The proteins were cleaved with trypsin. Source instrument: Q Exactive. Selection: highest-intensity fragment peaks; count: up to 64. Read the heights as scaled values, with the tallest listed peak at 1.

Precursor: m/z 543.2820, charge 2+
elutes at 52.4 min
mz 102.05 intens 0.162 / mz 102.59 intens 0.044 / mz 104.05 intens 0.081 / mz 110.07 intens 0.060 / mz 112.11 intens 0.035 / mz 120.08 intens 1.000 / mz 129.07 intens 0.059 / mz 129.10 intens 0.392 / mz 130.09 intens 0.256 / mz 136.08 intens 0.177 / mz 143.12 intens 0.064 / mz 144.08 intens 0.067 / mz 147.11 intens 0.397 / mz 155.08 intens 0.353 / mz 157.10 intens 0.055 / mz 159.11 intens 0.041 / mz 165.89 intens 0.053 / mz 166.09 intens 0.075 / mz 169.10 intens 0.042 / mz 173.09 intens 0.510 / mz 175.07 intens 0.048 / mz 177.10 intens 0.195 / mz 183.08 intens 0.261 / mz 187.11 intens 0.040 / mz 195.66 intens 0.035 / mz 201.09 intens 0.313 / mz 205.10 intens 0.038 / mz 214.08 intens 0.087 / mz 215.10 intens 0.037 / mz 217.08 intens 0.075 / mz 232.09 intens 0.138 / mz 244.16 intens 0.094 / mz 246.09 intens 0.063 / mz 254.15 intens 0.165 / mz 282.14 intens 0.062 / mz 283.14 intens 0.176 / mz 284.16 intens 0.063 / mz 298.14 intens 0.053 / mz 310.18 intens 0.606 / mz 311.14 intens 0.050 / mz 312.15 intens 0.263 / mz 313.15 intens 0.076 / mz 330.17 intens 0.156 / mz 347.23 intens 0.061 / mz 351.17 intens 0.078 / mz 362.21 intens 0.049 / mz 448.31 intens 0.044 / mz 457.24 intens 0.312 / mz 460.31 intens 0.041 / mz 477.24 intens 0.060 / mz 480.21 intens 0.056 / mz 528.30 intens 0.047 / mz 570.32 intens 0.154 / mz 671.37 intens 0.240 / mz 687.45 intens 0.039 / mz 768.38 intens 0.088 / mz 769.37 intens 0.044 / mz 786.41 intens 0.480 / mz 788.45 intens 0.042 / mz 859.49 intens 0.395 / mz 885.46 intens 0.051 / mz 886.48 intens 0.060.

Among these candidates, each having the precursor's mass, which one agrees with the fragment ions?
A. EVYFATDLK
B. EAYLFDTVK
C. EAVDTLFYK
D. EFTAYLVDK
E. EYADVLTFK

Choice C (EAVDTLFYK). b and y ions matched in the spectrum: 1 for A, 5 for B, 8 for C, 1 for D and 1 for E.

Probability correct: 99%
Fragment annotation:
mz,ion
120.08,imm(F)
310.18,y(2)
173.09,a(2)
786.41,y(6)
147.11,y(1)
129.10,y(1)-H2O
201.09,b(2)
457.24,y(3)
312.15,int(DTL-H2O)
183.08,b(2)-H2O
130.09,y(1)-NH3
671.37,y(5)
136.08,imm(Y)
283.14,int(FY-CO)
102.05,a(1)
330.17,int(DTL)
570.32,y(4)
768.38,y(6)-H2O
217.08,int(DT)
282.14,b(3)-H2O
477.24,int(DTLF)
885.46,y(7)
311.14,int(FY)
362.21,int(TLF)
769.37,y(6)-NH3
187.11,int(VD-CO)
215.10,int(VD)